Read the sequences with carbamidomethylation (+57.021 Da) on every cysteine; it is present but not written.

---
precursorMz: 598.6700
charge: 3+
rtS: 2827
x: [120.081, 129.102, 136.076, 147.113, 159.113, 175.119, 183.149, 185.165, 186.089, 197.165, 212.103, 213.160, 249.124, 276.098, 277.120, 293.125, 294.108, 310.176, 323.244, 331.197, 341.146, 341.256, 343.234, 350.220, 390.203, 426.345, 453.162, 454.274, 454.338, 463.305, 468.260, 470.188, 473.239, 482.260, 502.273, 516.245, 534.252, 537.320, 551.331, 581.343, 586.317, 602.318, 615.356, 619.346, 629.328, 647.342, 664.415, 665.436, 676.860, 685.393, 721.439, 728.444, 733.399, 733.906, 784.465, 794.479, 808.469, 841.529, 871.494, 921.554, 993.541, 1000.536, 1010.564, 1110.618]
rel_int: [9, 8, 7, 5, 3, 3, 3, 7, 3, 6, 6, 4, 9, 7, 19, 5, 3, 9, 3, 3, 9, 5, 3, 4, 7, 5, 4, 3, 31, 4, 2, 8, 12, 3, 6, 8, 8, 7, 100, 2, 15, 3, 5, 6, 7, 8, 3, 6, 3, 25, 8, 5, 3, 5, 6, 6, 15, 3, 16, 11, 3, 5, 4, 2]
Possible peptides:
1) KIVIPNEESVVIYYK	0.90
Mods: none; Calculated monoisotopic mass: 1792.9975 Da; Precursor mass error: -5.2 ppm; Intensity explained: 31%; Bond coverage: 10 of 14; Protein's organism: Homo sapiens; Residues the ladder does not order: K1-V3, P5-N6, V11-I12
Peak assignments: {"129.102": "y1-H2O", "136.076": "immonium Y", "147.113": "y1", "310.176": "y2", "323.244": "b3-H2O", "341.146": "int. PNE", "341.256": "b3", "426.345": "a4", "454.338": "b4", "470.188": "int. PNEE", "473.239": "y3", "665.436": "b6", "685.393": "y5", "784.465": "y6", "794.479": "b7", "871.494": "y7", "1000.536": "y8"}

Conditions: Organism(s): Homo sapiens. Peptides were fragmented with HCD.